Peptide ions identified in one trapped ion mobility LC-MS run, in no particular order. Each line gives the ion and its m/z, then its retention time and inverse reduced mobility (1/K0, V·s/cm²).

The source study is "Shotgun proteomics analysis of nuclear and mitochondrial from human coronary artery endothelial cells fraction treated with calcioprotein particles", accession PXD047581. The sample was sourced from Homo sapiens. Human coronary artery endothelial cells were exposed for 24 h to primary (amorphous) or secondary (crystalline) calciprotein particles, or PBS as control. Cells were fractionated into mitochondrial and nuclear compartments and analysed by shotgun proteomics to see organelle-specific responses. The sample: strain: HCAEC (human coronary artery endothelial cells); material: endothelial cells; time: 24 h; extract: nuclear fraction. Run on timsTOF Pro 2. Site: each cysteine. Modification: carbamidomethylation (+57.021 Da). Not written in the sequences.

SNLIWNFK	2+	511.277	33.6	0.842
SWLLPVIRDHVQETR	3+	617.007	32.7	0.881
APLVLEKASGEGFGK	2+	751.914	37.0	1.064
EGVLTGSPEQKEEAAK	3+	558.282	10.6	0.858
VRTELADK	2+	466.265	7.4	0.829
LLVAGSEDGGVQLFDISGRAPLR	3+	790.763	43.8	1.035
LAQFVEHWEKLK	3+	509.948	23.5	0.790
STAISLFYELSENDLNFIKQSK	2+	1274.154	51.4	1.410
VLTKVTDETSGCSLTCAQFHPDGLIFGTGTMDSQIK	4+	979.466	42.2	1.156
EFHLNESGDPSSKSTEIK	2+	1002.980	14.7	1.189
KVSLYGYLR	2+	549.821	21.2	0.909
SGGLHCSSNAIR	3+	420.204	7.6	0.735
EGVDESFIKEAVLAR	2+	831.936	35.7	1.101
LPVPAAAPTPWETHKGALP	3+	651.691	35.4	0.915
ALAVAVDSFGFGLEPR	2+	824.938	46.6	1.180
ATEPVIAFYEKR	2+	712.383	23.9	1.031
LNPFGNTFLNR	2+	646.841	36.1	0.955
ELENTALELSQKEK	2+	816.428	19.1	1.110
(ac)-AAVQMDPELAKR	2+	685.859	24.5	0.987
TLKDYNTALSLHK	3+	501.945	15.7	0.820
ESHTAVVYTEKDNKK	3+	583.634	7.0	0.864
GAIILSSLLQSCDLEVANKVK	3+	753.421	45.3	1.034
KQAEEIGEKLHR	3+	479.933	7.7	0.786
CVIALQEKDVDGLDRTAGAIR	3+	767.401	29.2	1.016
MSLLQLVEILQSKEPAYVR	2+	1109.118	51.9	1.333